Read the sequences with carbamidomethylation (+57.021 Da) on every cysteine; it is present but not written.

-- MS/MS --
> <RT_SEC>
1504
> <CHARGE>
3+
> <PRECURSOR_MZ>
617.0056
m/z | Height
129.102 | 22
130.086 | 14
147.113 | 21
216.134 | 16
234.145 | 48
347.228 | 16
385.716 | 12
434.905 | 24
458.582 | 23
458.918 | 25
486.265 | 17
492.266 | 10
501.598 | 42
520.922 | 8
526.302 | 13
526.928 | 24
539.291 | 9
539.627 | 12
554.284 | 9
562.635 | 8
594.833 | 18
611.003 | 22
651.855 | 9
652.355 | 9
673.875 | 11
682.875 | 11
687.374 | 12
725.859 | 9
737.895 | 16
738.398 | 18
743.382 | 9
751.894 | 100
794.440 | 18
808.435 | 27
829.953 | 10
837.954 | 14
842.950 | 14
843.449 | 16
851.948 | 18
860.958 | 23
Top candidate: RLSEQRPALHNAELSK
Confidence: confident
PTMs: none | Error: -0.9 ppm | Explained intensity: 64% | Backbone bonds with an ion: 9 of 15 | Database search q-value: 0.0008 | Order not shown by the fragments: R1-E4, Q5-R6, P7-L9
Explained peaks:
147.113 → y1
234.145 → y2
347.228 → y3
486.265 → b4
385.716 → b6^2
526.302 → b9^2
594.833 → b10^2
651.855 → b11^2
687.374 → b12^2
751.894 → b13^2
808.435 → b14^2
851.948 → b15^2
129.102 → y1-H2O
130.086 → y1-NH3
216.134 → y2-H2O
737.895 → y13-H2O^2
837.954 → y15-H2O^2
743.382 → b13-NH3^2
842.950 → b15-H2O^2
611.003 → precursor-H2O^3
652.355 → b11^2+i
738.398 → y13-H2O^2+i
843.449 → b15-H2O^2+i

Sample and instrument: Digestion was done with trypsin. Acquisition instrument: Orbitrap Fusion.